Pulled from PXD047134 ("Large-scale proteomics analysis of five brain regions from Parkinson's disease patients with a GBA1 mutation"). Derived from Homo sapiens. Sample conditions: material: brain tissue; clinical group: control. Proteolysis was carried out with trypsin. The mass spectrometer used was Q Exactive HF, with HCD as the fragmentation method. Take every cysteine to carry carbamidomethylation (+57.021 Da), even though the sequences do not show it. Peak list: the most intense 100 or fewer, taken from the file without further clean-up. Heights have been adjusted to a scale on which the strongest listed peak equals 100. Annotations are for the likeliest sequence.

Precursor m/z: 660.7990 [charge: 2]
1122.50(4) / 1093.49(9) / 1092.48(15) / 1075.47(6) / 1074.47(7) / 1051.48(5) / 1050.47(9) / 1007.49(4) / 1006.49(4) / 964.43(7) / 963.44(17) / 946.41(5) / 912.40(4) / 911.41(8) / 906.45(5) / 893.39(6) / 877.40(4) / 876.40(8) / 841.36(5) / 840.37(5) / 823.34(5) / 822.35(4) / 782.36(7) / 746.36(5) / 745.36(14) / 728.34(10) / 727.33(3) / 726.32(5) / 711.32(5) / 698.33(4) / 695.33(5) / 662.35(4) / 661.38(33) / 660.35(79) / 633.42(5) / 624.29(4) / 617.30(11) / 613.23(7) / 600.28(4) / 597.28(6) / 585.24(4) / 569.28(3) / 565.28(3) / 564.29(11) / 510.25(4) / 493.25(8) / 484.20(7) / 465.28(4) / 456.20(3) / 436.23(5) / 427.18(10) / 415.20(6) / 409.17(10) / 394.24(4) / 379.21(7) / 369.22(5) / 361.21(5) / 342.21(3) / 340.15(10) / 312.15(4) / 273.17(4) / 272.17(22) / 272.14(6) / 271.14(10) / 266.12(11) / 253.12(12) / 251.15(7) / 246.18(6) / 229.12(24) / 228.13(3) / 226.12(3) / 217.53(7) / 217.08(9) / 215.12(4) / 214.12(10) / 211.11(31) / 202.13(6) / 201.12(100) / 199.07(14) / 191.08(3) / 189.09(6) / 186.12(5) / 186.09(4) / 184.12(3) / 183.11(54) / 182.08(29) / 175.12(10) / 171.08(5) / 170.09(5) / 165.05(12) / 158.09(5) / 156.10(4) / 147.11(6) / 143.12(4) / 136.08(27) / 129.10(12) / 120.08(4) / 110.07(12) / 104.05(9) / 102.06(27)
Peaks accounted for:
ion	m/z
y1	182.08
y2	253.12
y5	617.30
y7	745.36
y8	876.40
y9	963.44
y10	1092.48
b2	229.12
b8	841.36
y5-NH3	600.28
y7-NH3	728.34
y9-NH3	946.41
y10-H2O	1074.47
b2-H2O	211.11
b3-H2O	340.15
b4-H2O	427.18
b8-H2O	823.34
b10-H2O	1050.47
b11-NH3	1122.50
a1	102.06
a2	201.12
int. NA-CO	158.09
int. NA	186.09
int. ES-CO	189.09
int. ES-H2O	199.07
int. ES	217.08
int. LN	228.13
int. HL	251.15
int. GAH	266.12
int. GAHL	379.21
int. AHLN	436.23
immonium M	104.05
immonium H	110.07
immonium Y	136.08
a2 iso1	202.13
y7 iso1	746.36
y9 iso1	964.43
b10-H2O iso1	1051.48
y10 iso1	1093.49
Leading candidate: EVESMGAHLNAY
Match probability: 0.99
Competing matches: none
Calculated mass: 1319.5816 Da | Precursor mass error: +1.4 ppm | Matched intensity: 50% | Backbone bonds with an ion: 8 of 11 | Measured neutral mass: 1319.583 Da | Cleavage: one end was not made by the enzyme